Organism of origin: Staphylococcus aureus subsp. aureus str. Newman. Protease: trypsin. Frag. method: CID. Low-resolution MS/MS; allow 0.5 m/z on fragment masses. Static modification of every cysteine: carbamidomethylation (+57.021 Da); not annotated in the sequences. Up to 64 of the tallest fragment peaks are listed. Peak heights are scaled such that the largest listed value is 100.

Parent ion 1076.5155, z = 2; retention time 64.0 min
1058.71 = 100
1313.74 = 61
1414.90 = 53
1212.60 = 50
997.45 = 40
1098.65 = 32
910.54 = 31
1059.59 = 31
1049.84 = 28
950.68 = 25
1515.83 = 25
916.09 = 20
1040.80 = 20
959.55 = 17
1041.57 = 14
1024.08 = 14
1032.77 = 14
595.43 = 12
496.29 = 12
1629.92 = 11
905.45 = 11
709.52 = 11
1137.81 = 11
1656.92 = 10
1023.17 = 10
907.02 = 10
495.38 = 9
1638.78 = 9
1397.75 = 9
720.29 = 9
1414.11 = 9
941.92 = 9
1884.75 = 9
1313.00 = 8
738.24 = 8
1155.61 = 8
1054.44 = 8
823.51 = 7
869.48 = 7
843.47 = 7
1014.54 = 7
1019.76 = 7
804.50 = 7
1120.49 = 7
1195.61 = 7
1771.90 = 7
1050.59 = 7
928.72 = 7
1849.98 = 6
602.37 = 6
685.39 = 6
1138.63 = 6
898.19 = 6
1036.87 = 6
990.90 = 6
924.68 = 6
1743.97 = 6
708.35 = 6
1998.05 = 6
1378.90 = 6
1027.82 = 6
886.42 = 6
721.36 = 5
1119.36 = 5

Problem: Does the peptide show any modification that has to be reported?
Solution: Yes, list a heavy SILAC label on K20.

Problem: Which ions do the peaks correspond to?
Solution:
- a_5, 495.38
- y_4, 496.29
- y_5, 595.43
- y_6, 709.52
- b_7-H2O, 720.29
- b_7, 738.24
- y_7, 823.51
- y_17-H2O(2+), 907.02
- y_8, 910.54
- y_17(2+), 916.09
- y_18-H2O(2+), 950.68
- y_18(2+), 959.55
- y_9, 997.45
- y_19-H2O(2+), 1024.08
- b_10, 1054.44
- y_10, 1098.65
- b_11, 1155.61
- y_11-NH3, 1195.61
- y_11, 1212.60
- y_12, 1313.74
- y_13-NH3, 1397.75
- y_13, 1414.90
- y_14, 1515.83
- y_15, 1629.92
- b_16-H2O, 1638.78
- b_16, 1656.92
- y_16, 1743.97
- b_17, 1771.90
- b_18, 1884.75
- b_19, 1998.05

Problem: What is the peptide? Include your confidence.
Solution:
#1 SFSSNNTTTNTSSNNVDILK[+8.0142] [0.99]

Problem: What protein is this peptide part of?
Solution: Cell cycle protein GpsB (gpsB, A6QGZ6), residues 83 to 102.

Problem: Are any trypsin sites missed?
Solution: It has none.

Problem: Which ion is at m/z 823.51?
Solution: mz=823.51; ion=y_7; description=the last 7 residues (NNVDILK), charge 1+

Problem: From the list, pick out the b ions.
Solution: b7, b10, b11, b16, b17, b18 and b19.